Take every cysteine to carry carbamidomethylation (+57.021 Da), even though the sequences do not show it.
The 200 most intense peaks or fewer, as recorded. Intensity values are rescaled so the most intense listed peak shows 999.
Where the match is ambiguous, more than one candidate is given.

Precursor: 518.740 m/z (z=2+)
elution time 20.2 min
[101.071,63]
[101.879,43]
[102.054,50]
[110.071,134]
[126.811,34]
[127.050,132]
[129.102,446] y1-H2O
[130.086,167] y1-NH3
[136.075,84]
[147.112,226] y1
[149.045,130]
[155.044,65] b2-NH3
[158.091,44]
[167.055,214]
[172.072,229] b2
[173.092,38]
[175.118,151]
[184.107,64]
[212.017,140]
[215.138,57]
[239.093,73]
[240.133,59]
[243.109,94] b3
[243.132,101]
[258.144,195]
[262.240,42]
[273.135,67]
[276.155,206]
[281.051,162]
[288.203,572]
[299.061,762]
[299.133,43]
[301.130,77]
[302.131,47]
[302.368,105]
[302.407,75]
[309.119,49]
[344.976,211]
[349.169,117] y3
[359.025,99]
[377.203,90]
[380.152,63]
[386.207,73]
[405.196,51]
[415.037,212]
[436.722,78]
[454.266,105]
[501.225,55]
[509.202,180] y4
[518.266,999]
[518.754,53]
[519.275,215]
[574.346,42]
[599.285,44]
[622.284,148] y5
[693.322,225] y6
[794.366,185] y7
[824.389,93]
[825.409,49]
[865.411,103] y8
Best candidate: GNATAICSDK
Posterior probability: 0.99
Modifications: only the fixed ones; Share of listed intensity explained: 25%; Bonds covered: 7 of 9; Stretches of unproven order: G1-N2, S8-D9

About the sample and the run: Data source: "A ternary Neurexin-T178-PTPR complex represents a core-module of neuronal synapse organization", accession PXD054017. The study's record names Mus musculus and Rattus norvegicus. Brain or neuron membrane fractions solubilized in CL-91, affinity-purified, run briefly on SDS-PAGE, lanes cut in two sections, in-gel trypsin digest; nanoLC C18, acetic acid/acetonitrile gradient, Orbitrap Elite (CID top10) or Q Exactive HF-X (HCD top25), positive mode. Recorded for this sample: material: brain membrane fraction; treatment: none (input membranes); method: Q Exactive HF-X, HCD top25. Protease for the digest: trypsin. For these spectra the fragmentation method was HCD.